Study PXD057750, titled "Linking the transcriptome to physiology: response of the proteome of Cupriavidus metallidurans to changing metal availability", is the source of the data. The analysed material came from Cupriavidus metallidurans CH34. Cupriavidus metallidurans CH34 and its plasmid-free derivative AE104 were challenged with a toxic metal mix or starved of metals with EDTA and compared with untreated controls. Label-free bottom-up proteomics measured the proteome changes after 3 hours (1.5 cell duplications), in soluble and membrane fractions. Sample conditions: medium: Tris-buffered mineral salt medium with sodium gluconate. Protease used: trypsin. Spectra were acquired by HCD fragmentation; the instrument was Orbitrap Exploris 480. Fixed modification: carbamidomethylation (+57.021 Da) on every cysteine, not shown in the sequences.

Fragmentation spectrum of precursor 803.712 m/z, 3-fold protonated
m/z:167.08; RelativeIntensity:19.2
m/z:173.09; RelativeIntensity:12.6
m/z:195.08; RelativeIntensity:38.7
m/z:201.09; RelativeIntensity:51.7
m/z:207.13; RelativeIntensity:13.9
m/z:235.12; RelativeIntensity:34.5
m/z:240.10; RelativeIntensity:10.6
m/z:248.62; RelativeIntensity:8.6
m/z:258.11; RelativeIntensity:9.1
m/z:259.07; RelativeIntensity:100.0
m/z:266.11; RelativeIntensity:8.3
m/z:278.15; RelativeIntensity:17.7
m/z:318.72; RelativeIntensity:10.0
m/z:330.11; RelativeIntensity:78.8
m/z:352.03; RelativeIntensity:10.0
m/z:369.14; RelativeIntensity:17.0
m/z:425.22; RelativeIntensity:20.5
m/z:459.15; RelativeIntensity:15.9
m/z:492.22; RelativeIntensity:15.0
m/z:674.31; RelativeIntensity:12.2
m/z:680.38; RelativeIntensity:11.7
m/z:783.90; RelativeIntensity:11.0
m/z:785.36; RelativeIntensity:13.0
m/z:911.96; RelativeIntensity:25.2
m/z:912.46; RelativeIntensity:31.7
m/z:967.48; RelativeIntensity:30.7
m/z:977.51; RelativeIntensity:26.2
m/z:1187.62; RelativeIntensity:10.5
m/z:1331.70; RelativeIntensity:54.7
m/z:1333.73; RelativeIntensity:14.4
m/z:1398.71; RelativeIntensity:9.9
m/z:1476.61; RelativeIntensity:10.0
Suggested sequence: [Gln->pyro-Glu]-QM[Oxidation]AEQGAEPHPEKPAELAAFMK
Confidence in the match: 90%
Modifications: cyclisation to pyroglutamate on the N-terminus and oxidation on M2 | Elemental formula: C105H161N27O34S2 | Calculated monoisotopic mass: 2408.1141 Da | Protein match: Extra-cytoplasmic Solute Receptor (bug, Q1LH33) | Residues: 295-316 | Organism: Cupriavidus metallidurans | Observed mass: 2408.114 Da | Order not fixed by the main ion series: Q1-M2, G6-H10, P11-K13, P14-E16, L17-A19, M21-K22
Matched peaks: 259.07 is b2+, 330.11 is b3+, 1331.70 is y12+, 201.09 is internal-AE, 195.08 is b2-CH4SO+, 235.12 is internal-PH, 912.46 is y17++ iso1, 967.48 is y18-NH3++, 977.51 is y9+, 911.96 is y17++, 425.22 is y3+, 278.15 is y2+, 459.15 is b4+, 207.13 is internal-PH-CO, 173.09 is internal-AE-CO, 680.38 is y6+, 240.10 is internal-EQ-H2O, 258.11 is internal-EQ, 266.11 is b3-CH4SO+